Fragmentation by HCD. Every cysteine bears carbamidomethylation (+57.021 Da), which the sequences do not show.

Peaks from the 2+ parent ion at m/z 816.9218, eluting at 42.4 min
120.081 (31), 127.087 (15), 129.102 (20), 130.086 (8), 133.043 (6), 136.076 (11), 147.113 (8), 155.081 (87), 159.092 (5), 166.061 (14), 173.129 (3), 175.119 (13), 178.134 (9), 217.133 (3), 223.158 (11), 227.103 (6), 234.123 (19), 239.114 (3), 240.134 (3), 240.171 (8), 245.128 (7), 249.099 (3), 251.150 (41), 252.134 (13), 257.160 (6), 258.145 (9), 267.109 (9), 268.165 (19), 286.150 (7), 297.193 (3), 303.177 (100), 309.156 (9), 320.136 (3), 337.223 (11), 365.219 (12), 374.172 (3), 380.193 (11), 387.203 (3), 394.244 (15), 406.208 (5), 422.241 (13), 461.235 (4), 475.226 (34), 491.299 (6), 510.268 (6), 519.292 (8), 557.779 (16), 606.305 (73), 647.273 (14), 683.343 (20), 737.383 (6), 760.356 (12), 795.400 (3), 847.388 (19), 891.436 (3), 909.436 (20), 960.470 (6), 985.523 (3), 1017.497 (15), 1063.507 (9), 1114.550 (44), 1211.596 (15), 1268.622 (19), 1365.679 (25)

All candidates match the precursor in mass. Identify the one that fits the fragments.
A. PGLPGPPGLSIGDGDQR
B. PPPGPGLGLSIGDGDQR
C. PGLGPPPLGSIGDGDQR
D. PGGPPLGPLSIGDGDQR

A
How many b and y ions match? 20 for A, 8 for B, 17 for C and 13 for D.

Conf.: near certain, 99%
Identified fragments: a2 (127.087) | b2 (155.081) | y1 (175.119) | int GLS-H2O (240.134) | a3 (240.171) | int PGP (252.134) | int GLS (258.145) | b3 (268.165) | y2-NH3 (286.150) | y2 (303.177) | int GPPG (309.156) | a4 (337.223) | b4 (365.219) | a5 (394.244) | int PGPPG (406.208) | b5 (422.241) | y4 (475.226) | a6 (491.299) | b6 (519.292) | y11²⁺ (557.779) | y12²⁺ (606.305) | y6 (647.273) | y14²⁺ (683.343) | y7 (760.356) | y8 (847.388) | y9 (960.470) | y10 (1017.497) | y11 (1114.550) | y12 (1211.596) | y13 (1268.622) | y14 (1365.679)